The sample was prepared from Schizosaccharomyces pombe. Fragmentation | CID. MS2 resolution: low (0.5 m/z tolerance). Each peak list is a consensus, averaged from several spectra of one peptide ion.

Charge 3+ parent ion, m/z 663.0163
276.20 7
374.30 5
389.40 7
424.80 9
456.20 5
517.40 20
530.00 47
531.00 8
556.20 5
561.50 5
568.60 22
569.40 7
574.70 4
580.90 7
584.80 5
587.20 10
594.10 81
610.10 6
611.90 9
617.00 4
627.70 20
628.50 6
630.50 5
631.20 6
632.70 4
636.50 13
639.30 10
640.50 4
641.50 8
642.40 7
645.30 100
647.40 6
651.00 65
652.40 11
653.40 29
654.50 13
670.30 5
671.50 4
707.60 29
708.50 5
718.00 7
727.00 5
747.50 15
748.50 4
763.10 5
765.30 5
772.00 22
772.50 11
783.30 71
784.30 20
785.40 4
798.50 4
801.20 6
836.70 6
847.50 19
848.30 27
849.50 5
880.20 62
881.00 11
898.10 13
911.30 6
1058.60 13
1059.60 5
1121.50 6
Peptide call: EVSEENIKPITTEQITR, 99%
Modifications: none; Matched intensity: 52%; Organism: Schizosaccharomyces pombe; Order not fixed by the main ion series: E1-V2, N6-I7, P9-I10, T12-E13, T16-R17
Marked peaks:
276.20 7 y2
374.30 5 y6^2
389.40 7 y3
424.80 9 y7^2
456.20 5 ?
517.40 20 y4
530.00 47 y9^2
531.00 8 ?
556.20 5 b5-H2O
561.50 5 ?
568.60 22 ?
569.40 7 ?
574.70 4 ?
580.90 7 ?
584.80 5 ?
587.20 10 y15^3
594.10 81 y10^2
610.10 6 ?
611.90 9 b11-H2O^2
617.00 4 ?
627.70 20 ?
628.50 6 ?
630.50 5 ?
631.20 6 ?
632.70 4 ?
636.50 13 ?
639.30 10 ?
640.50 4 ?
641.50 8 ?
642.40 7 ?
645.30 100 ?
647.40 6 ?
651.00 65 ?
652.40 11 ?
653.40 29 ?
654.50 13 ?
670.30 5 b6-H2O
671.50 4 ?
707.60 29 y12^2
708.50 5 ?
718.00 7 ?
727.00 5 ?
747.50 15 y6
748.50 4 y6 13C
763.10 5 ?
765.30 5 ?
772.00 22 y13^2
772.50 11 ?
783.30 71 b7-H2O
784.30 20 b7-H2O 13C
785.40 4 ?
798.50 4 ?
801.20 6 ?
836.70 6 y14^2
847.50 19 b15-H2O^2
848.30 27 y7
849.50 5 ?
880.20 62 y15^2
881.00 11 ?
898.10 13 b16-H2O^2
911.30 6 ?
1058.60 13 y9
1059.60 5 y9 13C
1121.50 6 ?